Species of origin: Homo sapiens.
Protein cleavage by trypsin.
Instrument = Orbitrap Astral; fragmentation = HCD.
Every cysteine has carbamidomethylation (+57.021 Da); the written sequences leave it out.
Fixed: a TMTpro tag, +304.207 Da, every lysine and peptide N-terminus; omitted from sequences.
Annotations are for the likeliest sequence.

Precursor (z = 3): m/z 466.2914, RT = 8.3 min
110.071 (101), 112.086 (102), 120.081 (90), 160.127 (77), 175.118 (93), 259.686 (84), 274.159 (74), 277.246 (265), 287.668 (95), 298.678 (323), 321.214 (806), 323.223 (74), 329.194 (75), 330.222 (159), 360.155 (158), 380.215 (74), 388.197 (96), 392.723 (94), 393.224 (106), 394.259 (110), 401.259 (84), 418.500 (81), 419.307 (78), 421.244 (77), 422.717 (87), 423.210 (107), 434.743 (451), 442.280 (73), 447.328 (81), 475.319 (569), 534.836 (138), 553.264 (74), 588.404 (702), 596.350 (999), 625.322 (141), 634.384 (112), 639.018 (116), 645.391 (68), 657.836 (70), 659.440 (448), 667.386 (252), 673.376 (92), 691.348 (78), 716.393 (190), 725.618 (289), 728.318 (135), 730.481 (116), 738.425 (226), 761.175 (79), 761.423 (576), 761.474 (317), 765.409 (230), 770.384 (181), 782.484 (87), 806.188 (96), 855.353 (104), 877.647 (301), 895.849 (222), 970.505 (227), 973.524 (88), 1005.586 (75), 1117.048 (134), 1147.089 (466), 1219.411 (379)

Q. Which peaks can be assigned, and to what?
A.
| m/z | ion |
|---|---|
| 175.118 | y1+ +R |
| 329.194 | y3+ +GP |
| 442.280 | y4+ +L |
| 596.350 | y6+ +PG |
| 298.678 | y6++ |
| 667.386 | y7+ +A |
| 738.425 | y8+ +A |
| 475.319 | b2+ +GL |
| 588.404 | b3+ +L |
| 659.440 | b4+ +A |
| 730.481 | b5+ +A |
| 447.328 | a2+ |
| 112.086 | immonium R-NH3 |

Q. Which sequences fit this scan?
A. GLLAAAPGLGPR - 99%